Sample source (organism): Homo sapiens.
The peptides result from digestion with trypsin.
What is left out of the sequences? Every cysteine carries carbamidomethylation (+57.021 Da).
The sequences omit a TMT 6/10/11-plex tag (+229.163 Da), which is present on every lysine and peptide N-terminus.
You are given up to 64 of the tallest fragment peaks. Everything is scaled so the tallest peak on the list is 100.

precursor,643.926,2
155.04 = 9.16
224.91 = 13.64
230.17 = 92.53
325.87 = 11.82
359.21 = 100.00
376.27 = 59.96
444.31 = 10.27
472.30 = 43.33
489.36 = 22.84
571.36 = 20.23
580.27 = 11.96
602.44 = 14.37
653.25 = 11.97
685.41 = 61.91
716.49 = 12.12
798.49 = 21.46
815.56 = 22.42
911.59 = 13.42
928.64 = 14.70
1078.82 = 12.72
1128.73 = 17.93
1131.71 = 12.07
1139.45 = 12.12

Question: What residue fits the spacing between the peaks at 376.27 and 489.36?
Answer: The residue mass of leucine or isoleucine (L/I) is 113.08, which matches the gap of 113.09.

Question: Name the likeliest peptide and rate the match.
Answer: EIVNLLK (confidence 99%)

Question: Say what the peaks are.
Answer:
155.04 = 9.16 [?]
224.91 = 13.64 [?]
230.17 = 92.53 [whole tag]
325.87 = 11.82 [?]
359.21 = 100.00 [b1+]
376.27 = 59.96 [y1+]
444.31 = 10.27 [a2+]
472.30 = 43.33 [b2+]
489.36 = 22.84 [y2+]
571.36 = 20.23 [b3+]
580.27 = 11.96 [?]
602.44 = 14.37 [y3+]
653.25 = 11.97 [?]
685.41 = 61.91 [b4+]
716.49 = 12.12 [y4+]
798.49 = 21.46 [b5+]
815.56 = 22.42 [y5+]
911.59 = 13.42 [b6+]
928.64 = 14.70 [y6+]
1078.82 = 12.72 [?]
1128.73 = 17.93 [?]
1131.71 = 12.07 [?]
1139.45 = 12.12 [?]

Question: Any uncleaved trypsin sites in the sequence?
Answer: None.

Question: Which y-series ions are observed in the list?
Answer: y1, y2, y3, y4, y5 and y6.

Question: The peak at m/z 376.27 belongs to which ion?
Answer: You are looking at y1+ at m/z 376.27, which corresponds to the last residue (K), charge 1+.